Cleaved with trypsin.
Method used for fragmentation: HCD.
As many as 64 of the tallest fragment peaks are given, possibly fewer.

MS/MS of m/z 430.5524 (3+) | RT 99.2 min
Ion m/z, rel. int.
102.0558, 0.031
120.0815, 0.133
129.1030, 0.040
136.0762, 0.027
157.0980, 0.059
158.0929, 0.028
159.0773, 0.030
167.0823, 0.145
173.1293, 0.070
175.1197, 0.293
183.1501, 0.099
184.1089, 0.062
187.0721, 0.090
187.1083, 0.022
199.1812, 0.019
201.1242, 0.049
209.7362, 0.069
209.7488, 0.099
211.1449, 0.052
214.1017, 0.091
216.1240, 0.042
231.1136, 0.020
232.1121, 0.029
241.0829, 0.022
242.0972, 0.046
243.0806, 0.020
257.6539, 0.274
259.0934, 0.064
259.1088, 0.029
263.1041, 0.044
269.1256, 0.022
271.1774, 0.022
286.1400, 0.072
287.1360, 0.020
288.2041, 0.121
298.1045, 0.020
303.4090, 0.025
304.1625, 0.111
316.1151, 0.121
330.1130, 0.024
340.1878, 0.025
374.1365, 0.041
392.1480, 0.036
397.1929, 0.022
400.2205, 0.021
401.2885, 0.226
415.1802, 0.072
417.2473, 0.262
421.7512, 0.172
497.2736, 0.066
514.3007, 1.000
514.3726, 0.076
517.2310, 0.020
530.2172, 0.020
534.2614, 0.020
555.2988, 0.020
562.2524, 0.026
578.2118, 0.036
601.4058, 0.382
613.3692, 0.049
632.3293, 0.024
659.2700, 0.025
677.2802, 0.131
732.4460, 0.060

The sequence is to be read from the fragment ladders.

The precursor ion at m/z 430.5524 carries charge 3+, so its neutral mass is 1288.635 Da.

From the C-terminus, the y series, with water plus one proton (19.018) as its origin:
y1 175.1197: +156.1019 = R
y2 304.1625: +129.0428 = E
y3 417.2473: +113.0848 = L/I
y4 514.3007: +97.0534 = P
y5 613.3692: +99.0685 = V
MH+ minus the last y ion: 676.27 = a gap, left open

We read the b series from the N-terminus, starting from a proton (1.007):
b(n) 157.0980: +156.0907 = maybe R, or G + V; order not shown
b(n) 286.1400: +129.0420 = E
b(n) 415.1802: +129.0402 = E
b(n) 562.2524: +147.0722 = F
b(n) 677.2802: +115.0278 = D

That gives [156.0907]EEFDVPLER; these steps do not settle the rest. L = Leu or Ile.

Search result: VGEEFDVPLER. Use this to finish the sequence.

156.0907 Da is VG, whose residues add up to 156.090.
Peptide mass: 1288.630 Da (calculated).

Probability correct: 99%
Assigned peaks:
imm. E 102.06
imm. F 120.08
a2 129.10
b2 157.10
y1-NH3 158.09
internal GE-CO 159.08
y1 175.12
internal PL-CO 183.15
internal GE 187.07
internal PL 211.14
internal EE-H2O 241.08
y4^2 257.65
internal EE 259.09
internal FD 263.10
b3 286.14
y2-NH3 287.14
internal GEE-H2O 298.10
y2 304.16
internal GEE 316.12
internal PLE 340.19
internal EFD-H2O 374.14
internal EFD 392.15
y3-NH3 400.22
b4 415.18
y3 417.25
y4-NH3 497.27
y4 514.30
a5 534.26
b5 562.25
y5 613.37
b6-H2O 659.27
b6 677.28